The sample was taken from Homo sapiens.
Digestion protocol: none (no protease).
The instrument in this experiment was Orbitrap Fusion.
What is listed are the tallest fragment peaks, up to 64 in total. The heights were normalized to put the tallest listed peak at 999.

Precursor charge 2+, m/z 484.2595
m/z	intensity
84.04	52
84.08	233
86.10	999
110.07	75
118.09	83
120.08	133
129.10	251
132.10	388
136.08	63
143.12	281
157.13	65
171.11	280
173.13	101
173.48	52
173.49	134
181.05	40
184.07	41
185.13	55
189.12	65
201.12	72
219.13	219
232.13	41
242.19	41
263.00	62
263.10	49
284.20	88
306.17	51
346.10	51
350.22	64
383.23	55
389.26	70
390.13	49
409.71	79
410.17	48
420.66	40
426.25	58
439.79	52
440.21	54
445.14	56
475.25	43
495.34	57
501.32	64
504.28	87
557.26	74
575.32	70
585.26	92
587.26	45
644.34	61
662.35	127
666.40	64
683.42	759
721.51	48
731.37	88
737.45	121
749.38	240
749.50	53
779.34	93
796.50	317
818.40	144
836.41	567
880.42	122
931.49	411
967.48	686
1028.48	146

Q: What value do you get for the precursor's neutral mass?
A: Computed: 966.504 Da. Method: (m/z − 1.00728) × 2.

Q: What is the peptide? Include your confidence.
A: KLFDASSSL (99%)

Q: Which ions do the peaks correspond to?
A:
y1	132.10
y2	219.13
y3	306.17
b2	242.19
b3	389.26
b4	504.28
b5	575.32
b6	662.35
b7	749.38
b8	836.41
y2-H2O	201.12
b6-H2O	644.34
b7-H2O	731.37
b8-H2O	818.40
b8-H2O++	409.71
parent-H2O++	475.25
imm(K-NH3)	84.08
imm(L/I)	86.10
imm(F)	120.08

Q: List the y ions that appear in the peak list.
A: y1, y2 and y3.

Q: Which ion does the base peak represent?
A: The peak at m/z 86.10 belongs to imm(L/I), i.e. the immonium ion of leucine or isoleucine.

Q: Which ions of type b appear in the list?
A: b2, b3, b4, b5, b6, b7 and b8.

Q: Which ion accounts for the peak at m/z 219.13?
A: m/z 219.13 is assigned as y2, that is, the last 2 residues (SL), charge 1+.